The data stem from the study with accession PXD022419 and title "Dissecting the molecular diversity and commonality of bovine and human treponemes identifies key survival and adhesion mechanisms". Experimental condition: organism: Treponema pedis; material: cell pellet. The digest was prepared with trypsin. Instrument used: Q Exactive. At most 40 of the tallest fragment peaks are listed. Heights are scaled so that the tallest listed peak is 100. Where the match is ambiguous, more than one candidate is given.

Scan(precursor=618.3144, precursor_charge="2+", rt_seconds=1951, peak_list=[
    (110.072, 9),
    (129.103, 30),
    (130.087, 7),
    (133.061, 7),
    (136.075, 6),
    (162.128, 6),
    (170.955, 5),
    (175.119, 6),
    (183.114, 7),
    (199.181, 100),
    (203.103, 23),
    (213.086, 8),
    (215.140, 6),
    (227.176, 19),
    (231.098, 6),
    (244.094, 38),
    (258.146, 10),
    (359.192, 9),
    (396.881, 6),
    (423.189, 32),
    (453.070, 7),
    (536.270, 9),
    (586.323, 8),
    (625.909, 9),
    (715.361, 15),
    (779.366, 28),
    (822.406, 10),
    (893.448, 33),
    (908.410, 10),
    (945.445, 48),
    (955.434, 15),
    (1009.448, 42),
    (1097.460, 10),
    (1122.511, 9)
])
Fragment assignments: 423.189 [y3], 536.270 [y4], 779.366 [y6], 908.410 [y7], 1009.448 [y8], 227.176 [b2], 129.103 [y1-H2O], 130.087 [y1-NH3], 258.146 [y2-H2O], 359.192 [y3-CH4SO], 586.323 [y5-CH4SO], 715.361 [y6-CH4SO], 199.181 [a2], 203.103 [int(TE-CO)], 213.086 [int(TE-H2O)], 215.140 [int(LT)], 231.098 [int(TE)], 244.094 [int(EN)]
Proposed sequence: LLTEENLM(ox)EK 0.99
Molecular formula: C52H90N12O20S
Monoisotopic mass: 1234.6115 Da
Precursor error: +2.2 ppm
Share of listed intensity explained: 67%
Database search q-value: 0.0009
Order not shown by the fragments: E5-N6, M8-K10